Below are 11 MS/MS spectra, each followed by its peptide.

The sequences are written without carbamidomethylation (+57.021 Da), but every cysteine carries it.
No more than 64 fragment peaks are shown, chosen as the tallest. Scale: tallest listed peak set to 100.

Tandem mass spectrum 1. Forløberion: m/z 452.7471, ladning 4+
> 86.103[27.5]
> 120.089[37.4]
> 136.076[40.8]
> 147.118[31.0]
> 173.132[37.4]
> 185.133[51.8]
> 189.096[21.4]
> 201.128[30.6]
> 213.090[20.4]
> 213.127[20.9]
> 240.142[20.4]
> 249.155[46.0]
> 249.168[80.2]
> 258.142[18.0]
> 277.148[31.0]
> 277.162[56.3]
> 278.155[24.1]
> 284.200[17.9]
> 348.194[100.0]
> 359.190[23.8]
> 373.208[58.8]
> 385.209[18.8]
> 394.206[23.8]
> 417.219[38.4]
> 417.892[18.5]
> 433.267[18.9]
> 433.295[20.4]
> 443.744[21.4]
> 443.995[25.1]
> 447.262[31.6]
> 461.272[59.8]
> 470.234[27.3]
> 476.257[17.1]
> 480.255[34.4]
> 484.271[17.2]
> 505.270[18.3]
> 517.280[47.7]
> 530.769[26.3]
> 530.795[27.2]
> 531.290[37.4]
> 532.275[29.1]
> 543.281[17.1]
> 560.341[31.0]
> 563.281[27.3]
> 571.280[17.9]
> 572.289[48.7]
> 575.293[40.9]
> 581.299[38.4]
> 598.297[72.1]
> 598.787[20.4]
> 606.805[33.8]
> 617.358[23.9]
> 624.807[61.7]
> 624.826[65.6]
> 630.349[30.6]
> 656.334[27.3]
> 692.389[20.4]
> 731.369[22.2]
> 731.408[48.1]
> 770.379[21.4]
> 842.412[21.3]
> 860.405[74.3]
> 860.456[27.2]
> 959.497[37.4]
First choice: YIAIVSTTVETKEPEK, confident
PTMs: none; Molecular formula: C81H134N18O28; Error: -1.2 ppm
Fragment annotation:
b3+	348.19
y11++	624.83
b4+	461.27
y3+	373.21
y10-H2O++	572.29
y6+	731.41
a2+	249.16
immonium Y	136.08
y10++	581.30
y8+	959.50
y8++	480.26
b5+	560.34
y5+	630.35
ETK internal	359.19
y7-H2O+	842.41
y2-H2O+	258.14

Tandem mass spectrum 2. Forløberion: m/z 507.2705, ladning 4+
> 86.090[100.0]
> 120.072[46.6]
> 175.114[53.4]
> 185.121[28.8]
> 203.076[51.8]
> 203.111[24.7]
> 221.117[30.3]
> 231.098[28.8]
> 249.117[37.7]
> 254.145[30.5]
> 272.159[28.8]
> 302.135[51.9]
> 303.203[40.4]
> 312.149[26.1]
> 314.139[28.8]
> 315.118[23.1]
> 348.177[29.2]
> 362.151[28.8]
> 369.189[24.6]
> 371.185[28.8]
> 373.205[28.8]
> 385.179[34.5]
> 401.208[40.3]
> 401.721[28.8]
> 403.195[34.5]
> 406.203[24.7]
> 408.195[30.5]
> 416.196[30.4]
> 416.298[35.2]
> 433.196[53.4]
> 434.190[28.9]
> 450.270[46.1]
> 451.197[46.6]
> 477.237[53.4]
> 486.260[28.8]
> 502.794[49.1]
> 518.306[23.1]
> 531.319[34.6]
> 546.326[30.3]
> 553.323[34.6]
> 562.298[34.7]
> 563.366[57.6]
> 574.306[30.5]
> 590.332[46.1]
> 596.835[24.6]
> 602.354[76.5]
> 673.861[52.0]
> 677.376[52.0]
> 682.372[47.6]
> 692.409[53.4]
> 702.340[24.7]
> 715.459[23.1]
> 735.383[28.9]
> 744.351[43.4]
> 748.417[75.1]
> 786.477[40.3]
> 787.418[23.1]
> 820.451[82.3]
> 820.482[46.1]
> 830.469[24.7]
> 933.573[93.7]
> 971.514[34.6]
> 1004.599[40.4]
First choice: MAVTFIGNSTAIQELFKR, fairly confident
PTMs: none; Molecular formula: C91H148N24O26S; Error: -9.3 ppm
Fragment annotation:
y4+	563.37
y5+	692.41
y12-NH3++	673.86
y8++	502.79
y12++	682.37
y6+	820.48
y8+	1004.60
y9++	553.32
b4+	403.20
y10++	596.84

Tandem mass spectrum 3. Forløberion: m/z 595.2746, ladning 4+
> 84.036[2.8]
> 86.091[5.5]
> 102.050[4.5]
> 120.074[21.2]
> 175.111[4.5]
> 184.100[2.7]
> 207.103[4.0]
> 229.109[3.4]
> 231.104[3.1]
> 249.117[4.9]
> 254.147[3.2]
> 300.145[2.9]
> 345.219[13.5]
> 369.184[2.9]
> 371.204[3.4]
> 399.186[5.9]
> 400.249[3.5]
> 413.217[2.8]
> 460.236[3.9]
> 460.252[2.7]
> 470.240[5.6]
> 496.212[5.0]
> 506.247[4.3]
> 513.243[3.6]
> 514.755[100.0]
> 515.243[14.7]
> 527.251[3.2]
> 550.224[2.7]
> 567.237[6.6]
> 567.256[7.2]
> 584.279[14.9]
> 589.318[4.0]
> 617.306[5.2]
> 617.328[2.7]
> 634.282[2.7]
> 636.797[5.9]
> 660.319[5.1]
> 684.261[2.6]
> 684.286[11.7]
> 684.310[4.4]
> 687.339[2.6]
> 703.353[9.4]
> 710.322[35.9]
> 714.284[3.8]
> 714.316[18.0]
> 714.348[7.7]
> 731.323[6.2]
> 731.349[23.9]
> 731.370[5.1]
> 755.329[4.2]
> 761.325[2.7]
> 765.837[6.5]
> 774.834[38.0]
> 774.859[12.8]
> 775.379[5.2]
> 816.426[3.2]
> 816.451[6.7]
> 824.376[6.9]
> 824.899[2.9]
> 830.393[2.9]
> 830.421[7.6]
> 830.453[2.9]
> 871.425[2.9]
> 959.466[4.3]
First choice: NPPGFAFVEFEDPRDAEDAVR, confident
PTMs: none; Molecular formula: C106H152N28O35; Error: -11.8 ppm
Fragment annotation:
y9++	514.76
y12++	710.32
b7+	731.35
b7-NH3+	714.32
b6+	584.28
y3+	345.22
y13++	774.86
PRDAED internal	684.29
a7+	703.35
b8+	830.42
b6-NH3+	567.26
y14++	824.38
y13-H2O++	765.84
y11++	636.80
PPGFA internal	470.24
PPGFAF internal	617.31
y6+	660.32
b5-NH3+	496.21
b9+	959.47
y9-NH3++	506.25
b5+	513.24
DPR internal	369.18
y4+	460.25

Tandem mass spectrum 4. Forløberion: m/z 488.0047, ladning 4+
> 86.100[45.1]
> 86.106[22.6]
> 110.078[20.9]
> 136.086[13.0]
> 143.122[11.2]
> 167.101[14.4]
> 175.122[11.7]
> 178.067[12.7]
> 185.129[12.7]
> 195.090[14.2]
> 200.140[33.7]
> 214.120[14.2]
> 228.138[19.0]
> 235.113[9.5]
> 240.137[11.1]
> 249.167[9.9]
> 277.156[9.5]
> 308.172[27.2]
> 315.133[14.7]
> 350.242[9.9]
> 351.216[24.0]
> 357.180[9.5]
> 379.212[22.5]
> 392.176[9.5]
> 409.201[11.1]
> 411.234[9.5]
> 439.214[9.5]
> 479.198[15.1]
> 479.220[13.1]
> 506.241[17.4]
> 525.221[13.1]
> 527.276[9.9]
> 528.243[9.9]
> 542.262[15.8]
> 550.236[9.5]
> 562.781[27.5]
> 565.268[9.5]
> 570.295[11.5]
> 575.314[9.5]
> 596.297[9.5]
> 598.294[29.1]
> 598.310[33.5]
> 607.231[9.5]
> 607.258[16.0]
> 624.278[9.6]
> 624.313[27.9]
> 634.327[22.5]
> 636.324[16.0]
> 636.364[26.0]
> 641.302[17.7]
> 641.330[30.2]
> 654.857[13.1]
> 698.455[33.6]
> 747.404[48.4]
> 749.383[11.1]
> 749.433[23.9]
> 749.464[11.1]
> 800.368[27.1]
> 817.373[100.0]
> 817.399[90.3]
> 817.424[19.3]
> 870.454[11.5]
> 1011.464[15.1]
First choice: VNIEGGAIALGHPLGASGCR, confident
PTMs: only the fixed ones; Molecular formula: C82H137N27O26S; Error: -2.7 ppm
Fragment annotation:
y8+	817.40
y12++	598.31
b7+	641.33
y11++	562.78
LGH internal	308.17
y8-NH3+	800.37
ALGH internal	379.21
y10++	506.24
y6+	607.26
y4+	479.20
y10+	1011.46
b2+	214.12
y13++	654.86
y1+	175.12
b6+	570.30
y8++	409.20
NIE internal	357.18
y3+	392.18
b4-NH3+	439.21
y5+	550.24

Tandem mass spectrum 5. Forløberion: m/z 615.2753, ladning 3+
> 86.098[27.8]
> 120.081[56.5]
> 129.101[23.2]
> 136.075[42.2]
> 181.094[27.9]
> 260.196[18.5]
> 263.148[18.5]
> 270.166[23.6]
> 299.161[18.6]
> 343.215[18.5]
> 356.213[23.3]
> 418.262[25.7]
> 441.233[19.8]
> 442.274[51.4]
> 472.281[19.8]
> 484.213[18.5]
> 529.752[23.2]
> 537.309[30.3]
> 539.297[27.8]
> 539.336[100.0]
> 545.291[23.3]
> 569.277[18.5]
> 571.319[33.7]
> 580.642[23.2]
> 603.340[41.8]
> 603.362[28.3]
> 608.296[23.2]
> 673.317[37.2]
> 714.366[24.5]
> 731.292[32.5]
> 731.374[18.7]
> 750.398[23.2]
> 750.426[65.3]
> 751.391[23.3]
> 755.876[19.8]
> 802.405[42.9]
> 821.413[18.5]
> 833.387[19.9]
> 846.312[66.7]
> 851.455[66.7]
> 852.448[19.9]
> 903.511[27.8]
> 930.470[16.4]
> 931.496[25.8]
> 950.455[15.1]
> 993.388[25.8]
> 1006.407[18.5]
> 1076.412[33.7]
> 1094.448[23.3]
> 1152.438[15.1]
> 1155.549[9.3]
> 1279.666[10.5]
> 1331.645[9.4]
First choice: KEENDDDFTFGQSALK, fairly confident
PTMs: none; Molecular formula: C79H118N20O31; Error: -12.5 ppm
Fragment annotation:
b7+	846.31
y8+	851.46
y7+	750.43
immonium F	120.08
y6+	603.34
b9-H2O+	1076.41
b6+	731.29
immonium L/I	86.10
b8+	993.39
y4+	418.26
b9+	1094.45
y1-H2O+	129.10
y2+	260.20
b4-NH3+	484.21

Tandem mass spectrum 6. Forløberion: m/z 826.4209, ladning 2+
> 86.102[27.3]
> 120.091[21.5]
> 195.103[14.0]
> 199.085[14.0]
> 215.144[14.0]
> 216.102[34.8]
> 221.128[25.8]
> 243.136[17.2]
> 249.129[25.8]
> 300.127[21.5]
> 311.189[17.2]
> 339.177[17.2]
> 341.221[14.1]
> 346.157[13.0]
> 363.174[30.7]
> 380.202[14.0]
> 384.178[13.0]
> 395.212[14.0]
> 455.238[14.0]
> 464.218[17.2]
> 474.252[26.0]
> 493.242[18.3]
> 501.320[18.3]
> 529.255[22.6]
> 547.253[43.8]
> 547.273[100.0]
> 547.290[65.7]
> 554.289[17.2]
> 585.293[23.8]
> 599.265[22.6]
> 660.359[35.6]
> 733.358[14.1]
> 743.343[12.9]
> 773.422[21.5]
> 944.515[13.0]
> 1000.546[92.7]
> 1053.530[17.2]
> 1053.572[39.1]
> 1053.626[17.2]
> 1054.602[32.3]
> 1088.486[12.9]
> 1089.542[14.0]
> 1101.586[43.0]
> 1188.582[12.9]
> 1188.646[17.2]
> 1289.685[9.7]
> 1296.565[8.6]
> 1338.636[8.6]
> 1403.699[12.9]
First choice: TFNTSTGGLLLPSDTK, fairly confident
PTMs: none; Molecular formula: C72H118N18O26; Error: -11.6 ppm
Fragment annotation:
y5+	547.27
y6+	660.36
a2+	221.13
y5-H2O+	529.26
b4+	464.22
y12+	1188.65
GGLL internal	341.22
y3-NH3+	346.16
b13+	1289.69

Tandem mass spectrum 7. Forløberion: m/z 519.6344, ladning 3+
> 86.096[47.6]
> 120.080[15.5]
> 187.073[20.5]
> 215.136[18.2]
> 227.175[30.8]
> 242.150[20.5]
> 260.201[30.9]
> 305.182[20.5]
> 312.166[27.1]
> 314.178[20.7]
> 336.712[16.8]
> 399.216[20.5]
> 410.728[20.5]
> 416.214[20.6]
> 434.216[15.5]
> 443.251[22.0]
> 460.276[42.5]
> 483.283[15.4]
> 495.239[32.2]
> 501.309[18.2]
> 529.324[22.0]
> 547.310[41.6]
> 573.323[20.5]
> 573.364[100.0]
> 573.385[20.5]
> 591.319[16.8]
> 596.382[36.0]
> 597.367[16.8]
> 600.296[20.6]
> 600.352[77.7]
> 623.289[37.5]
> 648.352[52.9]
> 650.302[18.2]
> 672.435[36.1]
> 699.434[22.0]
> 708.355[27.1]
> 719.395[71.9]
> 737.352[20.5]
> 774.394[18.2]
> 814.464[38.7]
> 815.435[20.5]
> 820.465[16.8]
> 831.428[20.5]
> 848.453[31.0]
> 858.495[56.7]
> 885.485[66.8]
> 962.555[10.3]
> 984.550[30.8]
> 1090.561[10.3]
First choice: LLLQQLEATLETGK, confident
PTMs: none; Molecular formula: C69H121N17O23; Error: -0.5 ppm
Fragment annotation:
y7+	719.40
y6+	648.35
immonium L/I	86.10
y5+	547.31
b5+	596.38
y8+	848.45
b2+	227.18
y4-H2O+	416.21
y3+	305.18
y4+	434.22

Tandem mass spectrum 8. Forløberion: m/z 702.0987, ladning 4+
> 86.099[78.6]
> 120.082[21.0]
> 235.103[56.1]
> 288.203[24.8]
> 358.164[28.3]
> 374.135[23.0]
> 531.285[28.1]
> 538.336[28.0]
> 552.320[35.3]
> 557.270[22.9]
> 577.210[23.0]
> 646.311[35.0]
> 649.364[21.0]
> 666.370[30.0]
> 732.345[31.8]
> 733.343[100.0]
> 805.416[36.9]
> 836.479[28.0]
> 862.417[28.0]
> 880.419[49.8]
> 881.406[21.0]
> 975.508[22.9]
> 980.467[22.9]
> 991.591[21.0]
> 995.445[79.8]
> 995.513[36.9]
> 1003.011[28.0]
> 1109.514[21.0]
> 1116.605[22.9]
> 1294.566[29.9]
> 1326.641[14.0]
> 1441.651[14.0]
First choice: IPVIENLGATLDQFDAIDFSDNEIR, fairly confident
PTMs: none; Molecular formula: C124H193N31O43; Error: -7.5 ppm
Fragment annotation:
y6+	733.34
y8+	995.45
immonium L/I	86.10
y7+	880.42
y5+	646.31
b6+	666.37
y11+	1294.57
y6-H2O++	358.16
y4+	531.29
b8+	836.48
y7-H2O+	862.42
y2+	288.20
immonium F	120.08
b6-NH3+	649.36
y12+	1441.65

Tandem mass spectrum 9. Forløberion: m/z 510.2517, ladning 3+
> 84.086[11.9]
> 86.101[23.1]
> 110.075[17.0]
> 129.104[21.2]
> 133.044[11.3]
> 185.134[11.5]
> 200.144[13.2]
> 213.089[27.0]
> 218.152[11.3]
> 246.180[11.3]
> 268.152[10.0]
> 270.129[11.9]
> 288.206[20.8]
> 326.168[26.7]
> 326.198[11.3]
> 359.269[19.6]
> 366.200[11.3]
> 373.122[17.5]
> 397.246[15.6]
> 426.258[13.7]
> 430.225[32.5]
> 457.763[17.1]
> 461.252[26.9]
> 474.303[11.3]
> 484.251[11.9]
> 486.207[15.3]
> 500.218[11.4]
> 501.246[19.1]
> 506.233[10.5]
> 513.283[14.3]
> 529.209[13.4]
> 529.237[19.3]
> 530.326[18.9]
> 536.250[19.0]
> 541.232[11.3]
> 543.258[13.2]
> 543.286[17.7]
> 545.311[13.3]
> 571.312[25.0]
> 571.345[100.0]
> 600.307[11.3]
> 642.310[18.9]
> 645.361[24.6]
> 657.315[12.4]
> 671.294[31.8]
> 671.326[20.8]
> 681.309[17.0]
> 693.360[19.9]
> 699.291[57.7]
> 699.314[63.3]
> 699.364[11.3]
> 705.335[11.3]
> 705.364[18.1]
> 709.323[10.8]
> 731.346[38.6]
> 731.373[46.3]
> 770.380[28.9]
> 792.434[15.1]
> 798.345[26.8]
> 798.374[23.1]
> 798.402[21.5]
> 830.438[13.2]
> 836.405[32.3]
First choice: ERYSYVCPDLVK, confident
PTMs: only the fixed ones; Molecular formula: C68H105N17O21S; Error: -3.9 ppm
Fragment annotation:
y5+	571.35
b5+	699.31
y6+	731.37
a6+	770.38
b6+	798.37
y3+	359.27
b4+	536.25
b5-H2O+	681.31
y7+	830.44
immonium C(cam)	133.04
y2+	246.18

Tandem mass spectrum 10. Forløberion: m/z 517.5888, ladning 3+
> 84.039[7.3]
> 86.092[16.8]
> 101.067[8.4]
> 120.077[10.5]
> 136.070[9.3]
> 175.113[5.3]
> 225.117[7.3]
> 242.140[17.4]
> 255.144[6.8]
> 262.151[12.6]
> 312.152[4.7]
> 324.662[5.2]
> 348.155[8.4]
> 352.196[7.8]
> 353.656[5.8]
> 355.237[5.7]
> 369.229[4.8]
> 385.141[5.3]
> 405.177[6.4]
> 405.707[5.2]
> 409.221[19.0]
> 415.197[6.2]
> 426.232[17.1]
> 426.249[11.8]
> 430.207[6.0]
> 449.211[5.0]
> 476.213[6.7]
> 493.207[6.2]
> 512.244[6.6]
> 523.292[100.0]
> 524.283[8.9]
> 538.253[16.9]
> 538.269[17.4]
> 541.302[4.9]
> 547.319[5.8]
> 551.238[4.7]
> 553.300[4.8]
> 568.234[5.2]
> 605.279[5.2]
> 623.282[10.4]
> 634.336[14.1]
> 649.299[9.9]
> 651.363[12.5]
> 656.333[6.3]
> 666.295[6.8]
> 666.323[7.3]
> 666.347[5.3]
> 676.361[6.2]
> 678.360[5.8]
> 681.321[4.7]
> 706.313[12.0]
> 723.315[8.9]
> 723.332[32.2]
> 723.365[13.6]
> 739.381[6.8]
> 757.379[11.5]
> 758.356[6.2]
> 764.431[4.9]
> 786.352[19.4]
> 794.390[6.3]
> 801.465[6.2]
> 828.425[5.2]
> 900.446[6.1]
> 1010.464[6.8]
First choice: LQIWDTAGQESFR, confident
PTMs: none; Molecular formula: C69H103N19O22; Error: -5.1 ppm
Fragment annotation:
b4-H2O+	523.29
y6+	723.33
y3+	409.22
y4+	538.27
y6-NH3+	706.31
b6+	757.38
y5-NH3+	649.30
b4-NH3+	524.28
y5+	666.32
b6-H2O+	739.38
y9+	1010.46
b5+	656.33
y7+	794.39
IWD internal	415.20
y6-NH3++	353.66
b3+	355.24
y5-H2O++	324.66
b7+	828.43

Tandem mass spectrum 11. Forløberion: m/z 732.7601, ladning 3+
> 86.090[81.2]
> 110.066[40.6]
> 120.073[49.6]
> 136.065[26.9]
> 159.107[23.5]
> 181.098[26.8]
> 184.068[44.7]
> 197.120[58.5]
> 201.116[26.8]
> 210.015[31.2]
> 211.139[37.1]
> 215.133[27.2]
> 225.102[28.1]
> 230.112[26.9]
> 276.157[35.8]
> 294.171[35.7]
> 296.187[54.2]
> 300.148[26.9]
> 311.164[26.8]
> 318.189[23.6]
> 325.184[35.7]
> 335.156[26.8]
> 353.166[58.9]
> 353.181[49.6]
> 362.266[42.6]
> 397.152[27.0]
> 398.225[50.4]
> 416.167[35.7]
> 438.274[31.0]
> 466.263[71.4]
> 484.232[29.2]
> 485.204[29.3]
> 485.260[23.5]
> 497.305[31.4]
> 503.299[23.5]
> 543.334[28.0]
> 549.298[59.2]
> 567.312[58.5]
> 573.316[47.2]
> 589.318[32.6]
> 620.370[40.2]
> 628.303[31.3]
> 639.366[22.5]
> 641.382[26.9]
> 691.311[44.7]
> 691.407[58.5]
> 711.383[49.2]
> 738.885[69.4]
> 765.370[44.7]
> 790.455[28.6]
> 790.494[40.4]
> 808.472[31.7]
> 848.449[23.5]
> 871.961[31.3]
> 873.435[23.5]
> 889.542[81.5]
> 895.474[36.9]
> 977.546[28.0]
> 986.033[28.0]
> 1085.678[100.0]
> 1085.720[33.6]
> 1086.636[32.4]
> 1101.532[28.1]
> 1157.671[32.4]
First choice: [Gln->pyro-Glu]-QIQITQLFGVPVVVALNVFK, fairly confident
PTMs: cyclisation to pyroglutamate on the N-terminus; Molecular formula: C106H170N24O26; Error: -6.1 ppm
Fragment annotation:
y10+	1085.68
y8+	889.54
b4+	466.26
b5-H2O+	549.30
b5+	567.31
y6+	691.41
b3+	353.18
y7+	790.49
y5+	620.37
a3+	325.18
b7+	808.47
b7-H2O+	790.46
y10++	543.33

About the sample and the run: The biological material was derived from Homo sapiens. Tryptic digest of 4 µg cell lysate injected directly onto a 2 m, 100 µm i.d. monolithic silica C18 capillary column; 8 h gradient at 500 nL/min; TripleTOF 5600; triplicate measurements. Enzyme: trypsin. The mass spectrometer used for acquisition was TripleTOF 5600.